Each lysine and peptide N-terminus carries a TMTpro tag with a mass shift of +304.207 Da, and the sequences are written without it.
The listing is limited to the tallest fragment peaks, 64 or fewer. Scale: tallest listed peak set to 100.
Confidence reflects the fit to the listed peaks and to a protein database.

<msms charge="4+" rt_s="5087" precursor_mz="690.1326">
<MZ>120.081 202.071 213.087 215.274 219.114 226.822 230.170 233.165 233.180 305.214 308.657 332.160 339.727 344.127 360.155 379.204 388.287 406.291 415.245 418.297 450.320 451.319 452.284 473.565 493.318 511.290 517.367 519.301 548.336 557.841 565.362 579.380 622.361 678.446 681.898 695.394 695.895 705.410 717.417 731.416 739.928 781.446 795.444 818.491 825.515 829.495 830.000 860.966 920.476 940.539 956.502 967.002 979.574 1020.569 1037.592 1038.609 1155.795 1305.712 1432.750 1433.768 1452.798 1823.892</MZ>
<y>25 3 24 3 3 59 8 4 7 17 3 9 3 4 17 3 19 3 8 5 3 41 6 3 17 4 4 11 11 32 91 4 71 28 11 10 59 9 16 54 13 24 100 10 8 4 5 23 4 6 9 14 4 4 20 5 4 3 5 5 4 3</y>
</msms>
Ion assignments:
| m/z | ion |
|---|---|
| 120.08 | imm F |
| 213.09 | int. PD |
| 219.11 | int. FA |
| 305.21 | whole tag |
| 339.73 | y3^2 |
| 344.13 | int. MPD |
| 360.16 | int. PDF |
| 451.32 | y1 |
| 452.28 | b1 |
| 493.32 | b3^2 |
| 519.30 | y6^2 |
| 548.34 | y2-NH3 |
| 557.84 | b4^2 |
| 565.36 | y2 |
| 622.36 | b5^2 |
| 678.45 | y3 |
| 695.90 | b6^2 |
| 731.42 | b7^2 |
| 795.44 | b8^2 |
| 825.52 | y4 |
| 860.97 | b9^2 |
| 940.54 | y5 |
| 967.00 | b11^2 |
| 1020.57 | y6-NH3 |
| 1037.59 | y6 |
Call: FTKEEFAQMPDFLNK
Confidence: 99%
Modified residues: only the fixed ones | Elemental formula: C109[13C]21H200N22[15N]6O34S | Mass error: -0.6 ppm | Organism: Bdellovibrio bacteriovorus | Order taken from the database: T2-K3

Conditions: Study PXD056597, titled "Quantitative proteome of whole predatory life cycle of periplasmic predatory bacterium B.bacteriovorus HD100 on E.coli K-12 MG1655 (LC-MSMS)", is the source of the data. The sample under study is from Bdellovibrio bacteriovorus HD100. The sample: strain: HD100 and K-12 MG1655; material: cell pellet; genotype: wild type; medium: Ca/HEPES buffer. Proteins were cut into peptides with trypsin. Run on Orbitrap Fusion Lumos.